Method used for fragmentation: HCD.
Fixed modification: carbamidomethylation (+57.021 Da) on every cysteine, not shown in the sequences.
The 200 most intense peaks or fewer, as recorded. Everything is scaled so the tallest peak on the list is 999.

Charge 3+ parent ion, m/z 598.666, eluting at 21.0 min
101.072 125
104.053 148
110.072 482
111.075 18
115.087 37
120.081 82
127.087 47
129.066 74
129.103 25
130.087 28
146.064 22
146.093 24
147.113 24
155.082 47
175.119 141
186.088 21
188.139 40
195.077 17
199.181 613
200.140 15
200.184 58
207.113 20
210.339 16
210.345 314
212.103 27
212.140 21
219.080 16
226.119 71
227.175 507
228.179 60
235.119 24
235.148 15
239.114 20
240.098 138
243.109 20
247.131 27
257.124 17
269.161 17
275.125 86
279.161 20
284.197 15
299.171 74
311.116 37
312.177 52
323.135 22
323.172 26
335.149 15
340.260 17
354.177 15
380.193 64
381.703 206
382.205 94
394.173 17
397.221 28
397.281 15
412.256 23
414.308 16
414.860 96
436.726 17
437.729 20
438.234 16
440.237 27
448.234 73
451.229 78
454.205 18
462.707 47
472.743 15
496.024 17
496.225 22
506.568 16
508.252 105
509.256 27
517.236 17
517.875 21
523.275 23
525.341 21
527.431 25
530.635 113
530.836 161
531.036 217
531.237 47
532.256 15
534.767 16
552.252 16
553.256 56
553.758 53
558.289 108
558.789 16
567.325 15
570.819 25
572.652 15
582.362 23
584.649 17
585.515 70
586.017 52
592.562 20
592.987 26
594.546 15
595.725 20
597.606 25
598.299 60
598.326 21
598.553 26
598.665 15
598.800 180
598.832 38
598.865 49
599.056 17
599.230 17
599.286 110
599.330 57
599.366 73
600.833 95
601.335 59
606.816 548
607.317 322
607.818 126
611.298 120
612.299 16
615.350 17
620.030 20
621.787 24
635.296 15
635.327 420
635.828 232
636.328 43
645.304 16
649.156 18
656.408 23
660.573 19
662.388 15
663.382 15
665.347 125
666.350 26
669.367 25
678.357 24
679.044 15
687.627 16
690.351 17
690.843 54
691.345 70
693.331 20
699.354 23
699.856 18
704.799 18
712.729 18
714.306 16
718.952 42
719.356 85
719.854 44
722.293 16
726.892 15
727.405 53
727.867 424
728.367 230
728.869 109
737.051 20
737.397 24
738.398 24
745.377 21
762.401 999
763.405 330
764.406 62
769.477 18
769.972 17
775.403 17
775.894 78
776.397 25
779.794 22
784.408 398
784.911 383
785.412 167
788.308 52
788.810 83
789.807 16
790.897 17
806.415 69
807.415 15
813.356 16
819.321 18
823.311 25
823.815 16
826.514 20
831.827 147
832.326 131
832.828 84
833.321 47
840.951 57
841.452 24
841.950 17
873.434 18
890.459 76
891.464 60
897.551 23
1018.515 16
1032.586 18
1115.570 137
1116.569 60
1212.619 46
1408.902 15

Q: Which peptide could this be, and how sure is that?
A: ILLGQGPPQQPPQQHR
ID confidence: 0.99

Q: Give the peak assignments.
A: [(101.072, "Imm-Q"), (110.072, "Imm-H"), (111.075, "Imm-H isotope"), (127.087, "internal-GP-CO"), (155.082, "internal-GP"), (175.119, "y(1)"), (186.088, "internal-GQ"), (199.181, "a(2)"), (200.184, "a(2) isotope"), (226.119, "internal-PQ"), (227.175, "b(2)"), (228.179, "b(2) isotope"), (243.109, "internal-GQG"), (257.124, "internal-QQ"), (284.197, "internal-LLG"), (299.171, "internal-LGQ"), (312.177, "y(2)"), (323.172, "internal-PPQ"), (340.260, "b(3)"), (354.177, "internal-PQQ"), (380.193, "internal-QGPP"), (381.703, "y(6) 2+"), (382.205, "y(6) 2+ isotope"), (397.281, "b(4)"), (412.256, "internal-LLGQ"), (440.237, "y(3)"), (451.229, "internal-PPQQ"), (523.275, "y(14) 3+"), (525.341, "b(5)"), (558.289, "y(9) 2+"), (558.789, "y(9) 2+ isotope"), (582.362, "b(6)"), (592.987, "precursor-NH3 3+"), (598.665, "precursor 3+"), (606.816, "y(10) 2+"), (607.317, "y(10) 2+ isotope"), (607.818, "y(10) 2+ 2nd isotope"), (635.327, "y(11) 2+"), (635.828, "y(11) 2+ isotope"), (636.328, "y(11) 2+ 2nd isotope"), (662.388, "b(7)-NH3"), (665.347, "y(5)"), (666.350, "y(5) isotope"), (690.843, "y(12)-NH3 2+"), (691.345, "y(12)-NH3 2+ isotope"), (699.354, "y(12) 2+"), (699.856, "y(12) 2+ isotope"), (719.356, "y(13)-NH3 2+"), (719.854, "y(13)-NH3 2+ isotope"), (727.867, "y(13) 2+"), (728.367, "y(13) 2+ isotope"), (728.869, "y(13) 2+ 2nd isotope"), (745.377, "y(6)-NH3"), (762.401, "y(6)"), (763.405, "y(6) isotope"), (764.406, "y(6) 2nd isotope"), (775.894, "y(14)-NH3 2+"), (776.397, "y(14)-NH3 2+ isotope"), (784.408, "y(14) 2+"), (784.911, "y(14) 2+ isotope"), (785.412, "y(14) 2+ 2nd isotope"), (840.951, "y(15) 2+"), (841.452, "y(15) 2+ isotope"), (841.950, "y(15) 2+ 2nd isotope"), (873.434, "y(7)-NH3"), (890.459, "y(7)"), (891.464, "y(7) isotope"), (1018.515, "y(8)"), (1032.586, "b(10)"), (1115.570, "y(9)"), (1116.569, "y(9) isotope"), (1212.619, "y(10)")]